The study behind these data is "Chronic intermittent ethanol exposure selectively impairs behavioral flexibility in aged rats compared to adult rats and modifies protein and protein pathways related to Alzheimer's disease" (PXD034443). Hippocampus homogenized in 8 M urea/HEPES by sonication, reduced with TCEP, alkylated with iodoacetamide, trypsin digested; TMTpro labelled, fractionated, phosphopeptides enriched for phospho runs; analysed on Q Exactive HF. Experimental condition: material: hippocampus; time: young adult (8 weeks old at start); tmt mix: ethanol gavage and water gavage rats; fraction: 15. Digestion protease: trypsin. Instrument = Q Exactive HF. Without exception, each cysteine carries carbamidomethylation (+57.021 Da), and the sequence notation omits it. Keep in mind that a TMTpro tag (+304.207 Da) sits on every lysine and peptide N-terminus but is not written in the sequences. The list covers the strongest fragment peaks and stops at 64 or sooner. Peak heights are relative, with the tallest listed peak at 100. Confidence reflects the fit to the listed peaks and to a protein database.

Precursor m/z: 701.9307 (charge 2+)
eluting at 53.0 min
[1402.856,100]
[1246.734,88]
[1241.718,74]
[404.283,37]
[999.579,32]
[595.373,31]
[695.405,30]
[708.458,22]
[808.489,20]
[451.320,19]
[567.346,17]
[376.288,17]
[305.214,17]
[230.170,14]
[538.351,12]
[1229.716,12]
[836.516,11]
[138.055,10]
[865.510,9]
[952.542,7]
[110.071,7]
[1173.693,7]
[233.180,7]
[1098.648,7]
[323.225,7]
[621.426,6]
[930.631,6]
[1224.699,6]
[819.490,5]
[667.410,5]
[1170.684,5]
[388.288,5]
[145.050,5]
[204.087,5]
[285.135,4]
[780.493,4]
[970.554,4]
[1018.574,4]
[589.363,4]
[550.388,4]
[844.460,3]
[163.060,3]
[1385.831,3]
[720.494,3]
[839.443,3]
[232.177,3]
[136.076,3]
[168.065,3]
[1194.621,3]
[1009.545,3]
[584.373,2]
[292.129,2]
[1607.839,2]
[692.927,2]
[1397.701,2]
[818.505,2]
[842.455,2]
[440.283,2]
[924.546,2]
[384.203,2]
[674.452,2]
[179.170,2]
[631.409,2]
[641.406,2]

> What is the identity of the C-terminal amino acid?
Lysine, i.e. K.

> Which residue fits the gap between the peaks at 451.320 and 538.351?
A gap of 87.031 fits serine (S), residue mass 87.032.

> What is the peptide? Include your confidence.
VYQLGSK
Assignment confidence: 0.99

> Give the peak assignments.
136.076: immonium Y | 305.214: whole tag | 376.288: a1 | 404.283: b1 | 451.320: y1 | 538.351: y2 | 567.346: b2 | 595.373: y3 | 667.410: a3 | 692.927: p-18^2+ | 695.405: b3 | 708.458: y4 | 780.493: a4 | 808.489: b4 | 818.505: y5-18 | 819.490: y5-17 | 836.516: y5 | 865.510: b5 | 924.546: a6 | 952.542: b6 | 999.579: y6 | 1402.856: p

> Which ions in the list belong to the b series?
b1, b2, b3, b4, b5 and b6.

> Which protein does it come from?
Uncharacterized protein C6orf47 homolog (G4, Q6MG51), residues 79 to 85.

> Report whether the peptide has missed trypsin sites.
None.